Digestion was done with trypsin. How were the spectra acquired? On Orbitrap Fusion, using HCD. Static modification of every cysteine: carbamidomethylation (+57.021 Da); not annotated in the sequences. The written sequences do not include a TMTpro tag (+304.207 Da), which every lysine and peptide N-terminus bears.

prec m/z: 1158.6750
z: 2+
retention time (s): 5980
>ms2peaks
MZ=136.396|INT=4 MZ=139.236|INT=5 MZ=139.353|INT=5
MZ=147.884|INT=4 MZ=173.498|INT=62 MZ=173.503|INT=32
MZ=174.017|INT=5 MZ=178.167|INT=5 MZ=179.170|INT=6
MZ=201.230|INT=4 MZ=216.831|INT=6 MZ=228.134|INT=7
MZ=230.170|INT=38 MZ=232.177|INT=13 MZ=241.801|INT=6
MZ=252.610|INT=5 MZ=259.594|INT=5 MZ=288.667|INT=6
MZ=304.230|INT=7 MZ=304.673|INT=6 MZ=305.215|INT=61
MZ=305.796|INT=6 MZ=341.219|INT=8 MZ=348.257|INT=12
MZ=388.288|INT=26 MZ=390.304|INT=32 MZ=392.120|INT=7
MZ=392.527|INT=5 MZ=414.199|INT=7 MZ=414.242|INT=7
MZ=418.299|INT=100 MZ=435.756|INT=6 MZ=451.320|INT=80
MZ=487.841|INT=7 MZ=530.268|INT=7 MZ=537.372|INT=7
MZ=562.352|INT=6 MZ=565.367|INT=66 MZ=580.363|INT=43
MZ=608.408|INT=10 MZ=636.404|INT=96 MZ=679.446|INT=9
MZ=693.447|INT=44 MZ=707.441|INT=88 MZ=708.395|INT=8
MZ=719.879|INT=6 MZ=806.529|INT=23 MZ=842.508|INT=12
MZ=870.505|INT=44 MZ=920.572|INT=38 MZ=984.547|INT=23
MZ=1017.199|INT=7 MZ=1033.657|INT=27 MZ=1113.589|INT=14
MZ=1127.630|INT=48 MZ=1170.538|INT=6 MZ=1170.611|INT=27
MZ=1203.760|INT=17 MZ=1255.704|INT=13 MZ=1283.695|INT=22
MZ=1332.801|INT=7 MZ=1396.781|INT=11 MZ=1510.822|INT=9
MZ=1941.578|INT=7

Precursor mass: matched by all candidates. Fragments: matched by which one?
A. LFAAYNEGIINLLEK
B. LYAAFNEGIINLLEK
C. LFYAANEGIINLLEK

LFAAYNEGIINLLEK, labeled A. Ion types: b and y; matched: 19 for A, 16 for B and 17 for C.

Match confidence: very strong, 99%
Fragment ions: 228.134 = internal-IN | 305.215 = cleaved tag | 341.219 = internal-IIN | 390.304 = a1+ | 414.199 = internal-NEGI | 418.299 = b1+ | 451.320 = y1+ | 537.372 = a2+ | 562.352 = y2-H2O+ | 565.367 = b2+ | 580.363 = y2+ | 608.408 = a3+ | 636.404 = b3+ | 679.446 = a4+ | 693.447 = y3+ | 707.441 = b4+ | 806.529 = y4+ | 842.508 = a5+ | 870.505 = b5+ | 920.572 = y5+ | 984.547 = b6+ | 1033.657 = y6+ | 1113.589 = b7+ | 1170.611 = b8+ | 1203.760 = y8+ | 1255.704 = a9+ | 1283.695 = b9+ | 1332.801 = y9+ | 1396.781 = b10+ | 1510.822 = b11+